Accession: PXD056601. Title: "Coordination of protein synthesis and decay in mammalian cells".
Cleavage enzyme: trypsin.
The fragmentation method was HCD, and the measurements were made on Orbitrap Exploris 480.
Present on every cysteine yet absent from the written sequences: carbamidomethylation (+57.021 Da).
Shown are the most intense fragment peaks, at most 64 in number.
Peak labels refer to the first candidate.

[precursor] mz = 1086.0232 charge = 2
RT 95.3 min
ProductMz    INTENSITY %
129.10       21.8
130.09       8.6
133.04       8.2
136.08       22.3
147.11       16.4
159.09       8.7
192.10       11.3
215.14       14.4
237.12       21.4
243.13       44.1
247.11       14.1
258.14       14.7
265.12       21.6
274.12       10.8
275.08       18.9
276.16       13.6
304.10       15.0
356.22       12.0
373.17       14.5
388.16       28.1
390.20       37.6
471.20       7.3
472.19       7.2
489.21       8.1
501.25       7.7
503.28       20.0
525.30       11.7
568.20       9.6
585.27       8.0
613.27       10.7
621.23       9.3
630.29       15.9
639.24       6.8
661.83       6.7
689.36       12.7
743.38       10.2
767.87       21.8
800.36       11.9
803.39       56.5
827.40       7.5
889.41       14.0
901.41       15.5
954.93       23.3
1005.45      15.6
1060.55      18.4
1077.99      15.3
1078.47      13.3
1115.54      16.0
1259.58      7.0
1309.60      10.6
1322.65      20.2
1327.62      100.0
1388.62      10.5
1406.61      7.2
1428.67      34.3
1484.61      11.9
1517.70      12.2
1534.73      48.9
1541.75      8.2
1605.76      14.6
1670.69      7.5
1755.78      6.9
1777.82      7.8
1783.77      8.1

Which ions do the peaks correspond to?
y1	147.11
y4	525.30
y6	800.36
y7	901.41
y9	1115.54
y11	1327.62
y12	1428.67
y13	1541.75
b2	243.13
b3	356.22
b5	630.29
b6	743.38
y1-18	129.10
y1-17	130.09
y11-18	1309.60
b5-17	613.27
b7-17	827.40
a2	215.14
internal ICN	388.16
internal CNLT	489.21
internal ICNL	501.25
imm C(cam)	133.04
imm Y	136.08

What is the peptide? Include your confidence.
1) LEICNLTPDTLTCDSYKK (99%)
Probably co-isolated: YTMGDAPDFDRSQWLNEK (2+, m/z 1086.98): b2 265.12, y2 276.16, y3 390.20, y4 503.28, b5 568.20, b6 639.24, y5 689.36, y8 1060.55, y10 1322.65, b13 1484.61, y12 1534.73, y13 1605.76, b14 1670.69, y15 1777.82, b15 1783.77